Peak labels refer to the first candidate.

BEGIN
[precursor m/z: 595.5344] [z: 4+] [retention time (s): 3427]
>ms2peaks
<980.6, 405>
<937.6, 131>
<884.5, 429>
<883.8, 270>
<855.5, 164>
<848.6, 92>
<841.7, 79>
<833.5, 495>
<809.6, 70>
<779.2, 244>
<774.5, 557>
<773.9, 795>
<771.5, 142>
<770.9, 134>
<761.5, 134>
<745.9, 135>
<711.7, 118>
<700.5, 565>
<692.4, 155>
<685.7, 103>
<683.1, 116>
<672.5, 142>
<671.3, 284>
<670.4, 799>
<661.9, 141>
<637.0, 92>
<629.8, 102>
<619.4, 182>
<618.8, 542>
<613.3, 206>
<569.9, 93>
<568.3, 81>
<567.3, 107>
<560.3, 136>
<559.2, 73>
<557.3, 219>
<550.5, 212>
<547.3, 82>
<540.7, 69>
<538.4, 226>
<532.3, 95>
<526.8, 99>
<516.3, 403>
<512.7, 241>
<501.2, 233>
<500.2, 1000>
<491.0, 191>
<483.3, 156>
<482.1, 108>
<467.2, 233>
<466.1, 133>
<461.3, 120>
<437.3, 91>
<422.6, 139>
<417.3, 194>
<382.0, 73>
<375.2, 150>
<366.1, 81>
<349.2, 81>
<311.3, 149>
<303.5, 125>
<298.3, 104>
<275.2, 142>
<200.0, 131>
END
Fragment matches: y3 +GAK = 275.2 | y5 +PQ = 500.2 | y7 +GI = 670.4 | y8 +Y = 833.5 | y9 +F = 980.6 | y9++ = 491.0 | y18+++ = 661.9 | b11++ = 618.8 | b12++ +Y = 700.5 | b13++ +F = 773.9 | b14++ +Y = 855.5 | y5-NH3 = 483.3 | b13+++ or b4-H2O = 516.3 | y6 or b5-H2O = 613.3 | y5 isotope = 501.2 | y7 isotope = 671.3
Interpretation: DSH[Carbamidomethyl]HPASSFNVYFYGIPQGAK
Assignment confidence: 15%
Other candidates: DSHH[Carbamidomethyl]PASSFNVYFYGIPQGAK 15%; D[Carbamidomethyl]SHHPASSFNVYFYGIPQGAK 5%; another sequence or form 65%
Neutral mass: 2378.108 Da

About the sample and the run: Organism of origin: Sus scrofa domesticus. Sample details: strain: Pietrain; material: ejaculated spermatozoa; health: mature fertile; fraction: gel band 16; extract: SDS extraction, SDS-PAGE in-gel tryptic digest. Protein cleavage by trypsin. Instrument = LTQ Orbitrap Velos; fragmentation = CID. Fragment tolerance: 0.5 m/z.